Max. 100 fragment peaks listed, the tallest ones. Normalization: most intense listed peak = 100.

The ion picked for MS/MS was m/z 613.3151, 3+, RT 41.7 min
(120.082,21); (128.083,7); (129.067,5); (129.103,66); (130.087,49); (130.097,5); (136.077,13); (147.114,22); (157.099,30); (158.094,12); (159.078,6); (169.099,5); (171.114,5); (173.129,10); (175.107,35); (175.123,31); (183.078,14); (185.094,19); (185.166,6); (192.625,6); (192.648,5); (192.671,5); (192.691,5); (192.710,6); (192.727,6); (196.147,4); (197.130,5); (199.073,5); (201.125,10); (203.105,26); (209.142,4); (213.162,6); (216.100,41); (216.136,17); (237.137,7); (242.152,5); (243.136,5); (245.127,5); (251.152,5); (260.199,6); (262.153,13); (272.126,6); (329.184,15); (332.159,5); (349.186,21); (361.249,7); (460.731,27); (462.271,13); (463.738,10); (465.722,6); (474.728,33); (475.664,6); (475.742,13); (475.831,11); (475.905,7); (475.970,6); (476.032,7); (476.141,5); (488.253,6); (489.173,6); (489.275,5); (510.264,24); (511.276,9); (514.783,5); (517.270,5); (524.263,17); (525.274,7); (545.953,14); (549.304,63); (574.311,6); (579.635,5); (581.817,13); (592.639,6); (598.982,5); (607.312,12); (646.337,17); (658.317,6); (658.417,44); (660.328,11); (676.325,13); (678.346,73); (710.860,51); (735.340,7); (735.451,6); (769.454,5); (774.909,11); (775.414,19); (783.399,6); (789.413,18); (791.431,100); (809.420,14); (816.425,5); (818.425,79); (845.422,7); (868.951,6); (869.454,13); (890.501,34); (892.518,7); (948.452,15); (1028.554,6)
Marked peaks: nothing assigned
Potential peptides: unassigned
Neutral mass: 1836.923 Da

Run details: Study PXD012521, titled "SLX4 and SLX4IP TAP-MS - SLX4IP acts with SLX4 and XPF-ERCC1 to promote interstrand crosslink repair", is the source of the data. Taxonomy: Homo sapiens. Sample conditions: strain: HEK293T; material: cells; genotype: stable expression of C-terminal SFB-tagged SLX4IP; treatment: mitomycin C; dose: 100 ng/ml; time: 24 h; extract: tandem affinity purification (streptavidin and S-protein beads). Proteolysis: trypsin. For these measurements the instrument was Q Exactive and fragmentation was done by HCD.